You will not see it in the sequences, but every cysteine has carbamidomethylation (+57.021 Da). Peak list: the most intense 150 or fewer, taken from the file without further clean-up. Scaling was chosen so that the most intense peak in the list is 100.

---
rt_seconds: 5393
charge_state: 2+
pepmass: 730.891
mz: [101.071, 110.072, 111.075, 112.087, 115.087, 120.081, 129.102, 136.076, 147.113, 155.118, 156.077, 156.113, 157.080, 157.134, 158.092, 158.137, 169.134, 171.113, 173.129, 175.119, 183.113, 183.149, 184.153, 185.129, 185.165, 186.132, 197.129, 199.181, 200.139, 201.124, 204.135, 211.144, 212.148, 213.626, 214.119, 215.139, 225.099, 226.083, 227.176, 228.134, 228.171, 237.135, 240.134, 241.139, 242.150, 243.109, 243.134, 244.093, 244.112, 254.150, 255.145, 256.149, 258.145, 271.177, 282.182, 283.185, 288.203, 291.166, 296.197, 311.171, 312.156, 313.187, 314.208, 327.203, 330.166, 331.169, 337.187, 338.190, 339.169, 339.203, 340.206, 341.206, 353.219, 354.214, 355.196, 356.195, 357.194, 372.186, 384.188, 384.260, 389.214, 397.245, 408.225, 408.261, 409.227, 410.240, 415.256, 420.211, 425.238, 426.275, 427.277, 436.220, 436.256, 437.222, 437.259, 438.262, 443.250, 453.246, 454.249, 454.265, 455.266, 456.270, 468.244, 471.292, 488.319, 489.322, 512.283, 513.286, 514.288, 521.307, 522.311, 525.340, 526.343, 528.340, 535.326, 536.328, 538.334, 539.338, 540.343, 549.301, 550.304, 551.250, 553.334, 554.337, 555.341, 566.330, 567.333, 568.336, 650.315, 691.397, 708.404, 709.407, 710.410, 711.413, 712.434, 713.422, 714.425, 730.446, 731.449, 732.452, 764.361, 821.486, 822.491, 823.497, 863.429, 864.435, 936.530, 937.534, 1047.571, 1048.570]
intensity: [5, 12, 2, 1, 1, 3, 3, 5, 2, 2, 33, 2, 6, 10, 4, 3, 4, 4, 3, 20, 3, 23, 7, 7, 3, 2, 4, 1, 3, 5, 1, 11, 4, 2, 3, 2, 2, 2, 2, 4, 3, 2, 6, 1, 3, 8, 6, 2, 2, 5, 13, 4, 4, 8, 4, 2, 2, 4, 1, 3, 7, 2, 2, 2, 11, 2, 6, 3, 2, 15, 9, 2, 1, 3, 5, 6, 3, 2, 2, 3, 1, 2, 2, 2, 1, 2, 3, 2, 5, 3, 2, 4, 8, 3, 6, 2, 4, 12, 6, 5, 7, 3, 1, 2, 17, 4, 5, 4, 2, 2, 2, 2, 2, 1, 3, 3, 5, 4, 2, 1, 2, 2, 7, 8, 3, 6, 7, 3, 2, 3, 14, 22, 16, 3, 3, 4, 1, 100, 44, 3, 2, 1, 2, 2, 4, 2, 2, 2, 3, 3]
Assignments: 147.113 [y1 +K]; 204.135 [y2 +G]; 291.166 [y3 +S]; 420.211 [y4 +E]; 551.250 [y5 +M]; 650.315 [y6 +V]; 764.361 [y7 +N]; 863.429 [y8 +V]; 171.113 [b2 +LG]; 258.145 [b3 +S]; 129.102 [y1-H2O]; 240.134 [b3-H2O]; 353.219 [b4-H2O]; 468.244 [b5-NH3]; 241.139 [b3-H2O isotope]; 864.435 [y8 isotope]
Potential peptides: {"LGSLNIVNVMESGK": "highly likely"}
Calculated mass: 1459.7705 Da
Explained intensity: 5%
Bonds covered: 10 of 13
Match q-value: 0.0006
Precursor neutral mass: 1459.767 Da
Peptide ends: one end was not made by the enzyme
Order not fixed by the main ion series: L1-G2, L4-I6

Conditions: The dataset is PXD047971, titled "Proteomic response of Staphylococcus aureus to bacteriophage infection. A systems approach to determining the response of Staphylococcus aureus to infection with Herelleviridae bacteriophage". The sample under study is from Staphylococcus aureus. Conditions of this sample: strain: SA191REV (sequence type 239); material: cells; medium: LB. Proteins were proteolysed with trypsin. The spectra were recorded on Q Exactive HF.